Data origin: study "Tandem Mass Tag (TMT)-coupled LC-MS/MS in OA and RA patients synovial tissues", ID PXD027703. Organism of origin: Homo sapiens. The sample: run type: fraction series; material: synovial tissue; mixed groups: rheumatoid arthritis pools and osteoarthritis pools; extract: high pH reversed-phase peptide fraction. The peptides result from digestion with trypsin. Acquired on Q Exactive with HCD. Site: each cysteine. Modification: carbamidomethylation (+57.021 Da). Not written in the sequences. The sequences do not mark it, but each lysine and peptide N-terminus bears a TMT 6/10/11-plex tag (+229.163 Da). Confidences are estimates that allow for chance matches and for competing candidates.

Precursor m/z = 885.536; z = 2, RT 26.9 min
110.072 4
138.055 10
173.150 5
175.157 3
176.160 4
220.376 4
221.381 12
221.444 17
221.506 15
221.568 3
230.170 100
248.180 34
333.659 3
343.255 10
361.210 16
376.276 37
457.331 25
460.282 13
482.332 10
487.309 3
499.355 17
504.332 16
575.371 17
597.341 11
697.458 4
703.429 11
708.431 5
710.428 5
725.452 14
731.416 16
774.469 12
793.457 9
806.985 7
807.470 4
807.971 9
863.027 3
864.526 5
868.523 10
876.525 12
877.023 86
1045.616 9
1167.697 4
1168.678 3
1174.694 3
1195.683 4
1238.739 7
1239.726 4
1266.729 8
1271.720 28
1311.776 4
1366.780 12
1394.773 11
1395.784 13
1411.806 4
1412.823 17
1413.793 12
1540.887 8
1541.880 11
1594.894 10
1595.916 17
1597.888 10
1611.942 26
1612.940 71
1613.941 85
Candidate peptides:
- LRPESALAQAQK | 0.99
Molecular formula: C72[13C]8H138N20[15N]2O22 | Matched intensity: 45% | Bonds covered: 8 of 11 | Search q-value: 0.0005 | From protein: Mitochondrial import receptor subunit TOM70 (TOMM70, O94826) | Location: 430-441 | Protein's organism: Homo sapiens | Precursor neutral mass: 1769.057 Da | Residues whose order the peaks leave open: P3-E4, S5-L7
Annotation: 376.276 is y1 +K; 504.332 is y2 +Q; 575.371 is y3 +A; 703.429 is y4 +Q; 774.469 is y5 +A; 1045.616 is y8 +SAL; 1271.720 is y10 +PE; 343.255 is b1 +L; 499.355 is b2 +R; 725.452 is b4 +PE; 1195.683 is b9; 1266.729 is b10 +A; 1394.773 is b11 +Q; 487.309 is y2-NH3; 482.332 is b2-NH3; 708.431 is b4-NH3; 697.458 is a4; 1167.697 is a9; 1238.739 is a10; 876.525 is parent-H2O++; 877.023 is parent-NH3++; 230.170 is tag ion; 1395.784 is b11 isotope